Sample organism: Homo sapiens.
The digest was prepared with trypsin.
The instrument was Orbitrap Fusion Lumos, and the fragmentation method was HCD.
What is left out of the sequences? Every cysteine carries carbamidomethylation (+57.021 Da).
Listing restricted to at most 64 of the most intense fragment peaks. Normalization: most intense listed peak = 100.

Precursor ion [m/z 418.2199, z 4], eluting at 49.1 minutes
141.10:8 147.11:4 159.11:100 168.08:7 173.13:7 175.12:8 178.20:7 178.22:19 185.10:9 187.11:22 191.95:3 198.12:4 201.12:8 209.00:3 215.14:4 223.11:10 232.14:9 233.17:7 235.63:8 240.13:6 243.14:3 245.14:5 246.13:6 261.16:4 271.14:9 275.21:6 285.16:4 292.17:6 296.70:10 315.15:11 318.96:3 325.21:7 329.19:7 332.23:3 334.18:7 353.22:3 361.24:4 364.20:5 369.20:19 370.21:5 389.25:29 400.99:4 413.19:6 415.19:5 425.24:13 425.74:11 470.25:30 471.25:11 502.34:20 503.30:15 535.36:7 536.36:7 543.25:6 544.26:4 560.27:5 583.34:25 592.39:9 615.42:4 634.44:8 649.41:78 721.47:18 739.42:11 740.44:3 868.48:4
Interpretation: QGFPMK(gg)QGVLTHGR - high, 90%
Modified residues: a diglycine remnant of ubiquitin on K6; Monoisotopic mass: 1668.8518 Da; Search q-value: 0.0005; From protein: Small ribosomal subunit protein eS6 (RPS6, P62753); Measured neutral mass: 1668.850 Da; Order not shown by the fragments: Q1-Q7, G8-V9
Fragment matches: b2-H2O at 168.08 | y1 at 175.12 | y3^2 at 185.10 | y2 at 232.14 | y4^2 at 235.63 | y5^2 at 292.17 | b3-H2O at 315.15 | y3 at 369.20 | y7^2 at 370.21 | b4-NH3 at 413.19 | y8-H2O^2 at 425.24 | y8-NH3^2 at 425.74 | y4 at 470.25 | b5-H2O at 543.25 | y5 at 583.34 | y7 at 739.42